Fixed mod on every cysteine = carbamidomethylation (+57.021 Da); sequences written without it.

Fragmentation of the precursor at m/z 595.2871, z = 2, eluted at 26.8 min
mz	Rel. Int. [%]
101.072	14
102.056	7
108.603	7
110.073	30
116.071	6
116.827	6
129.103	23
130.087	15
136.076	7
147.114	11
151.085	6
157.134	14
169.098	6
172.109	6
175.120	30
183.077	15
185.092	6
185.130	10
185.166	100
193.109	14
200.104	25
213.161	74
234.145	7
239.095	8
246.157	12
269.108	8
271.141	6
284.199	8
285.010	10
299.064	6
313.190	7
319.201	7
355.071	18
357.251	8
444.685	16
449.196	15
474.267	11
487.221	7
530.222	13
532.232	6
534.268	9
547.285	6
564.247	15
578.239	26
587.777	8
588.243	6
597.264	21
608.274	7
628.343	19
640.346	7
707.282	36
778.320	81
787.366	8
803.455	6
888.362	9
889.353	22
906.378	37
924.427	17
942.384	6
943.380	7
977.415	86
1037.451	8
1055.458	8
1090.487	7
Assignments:
175.120 → y1
449.196 → y3
578.239 → y4
707.282 → y5
778.320 → y6
906.378 → y7
977.415 → y8
213.161 → b2
284.199 → b3
888.362 → y7-H2O
889.353 → y7-NH3
444.685 → y7-H2O++
185.166 → a2
157.134 → internal-LA-CO
172.109 → internal-AQ-CO
185.130 → internal-LA
200.104 → internal-AQ
271.141 → internal-AQA
313.190 → internal-LAQ
101.072 → imm(Q)
102.056 → imm(E)
Likeliest peptide: VLAQAEECNR, 99%
Mods: only the fixed ones; Elemental formula: C47H80N16O18S; Monoisotopic mass: 1188.5557 Da; Error: +3.3 ppm; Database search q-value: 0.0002; Protein's organism: Candida albicans

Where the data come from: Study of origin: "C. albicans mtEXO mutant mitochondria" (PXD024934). In terms of species, the sample is from Candida albicans. Experimental condition: material: isolated mitochondria; extract: FASP trypsin digest. Digestion: trypsin. Acquisition details: instrument LTQ Orbitrap Elite, fragmentation HCD.